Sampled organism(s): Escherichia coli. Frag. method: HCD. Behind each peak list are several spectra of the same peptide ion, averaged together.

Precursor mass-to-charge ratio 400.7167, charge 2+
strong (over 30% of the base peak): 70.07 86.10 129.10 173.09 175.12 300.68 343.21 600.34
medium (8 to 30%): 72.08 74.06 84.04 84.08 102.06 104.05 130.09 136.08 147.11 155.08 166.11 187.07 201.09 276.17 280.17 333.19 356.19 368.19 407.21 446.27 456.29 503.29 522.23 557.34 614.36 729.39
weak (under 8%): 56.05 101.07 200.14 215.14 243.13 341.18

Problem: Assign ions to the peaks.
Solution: 70.07 = immonium P | 74.06 = immonium T | 86.10 = immonium L/I | 175.12 = y1 | 187.07 = b2 | 343.21 = y3 | 356.19 = y7-H2O++ | 456.29 = y4 | 557.34 = y5 | 614.36 = y6 | 729.39 = y7

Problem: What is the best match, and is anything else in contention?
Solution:
1. AN(deam)GTLPAR (high, 99%)
Apparently also in the isolation window: AEPGLASR/2 at m/z 400.72, with 201.09 = b2 | 333.19 = y3 | 446.27 = y4 | 503.29 = y5 | 600.34 = y6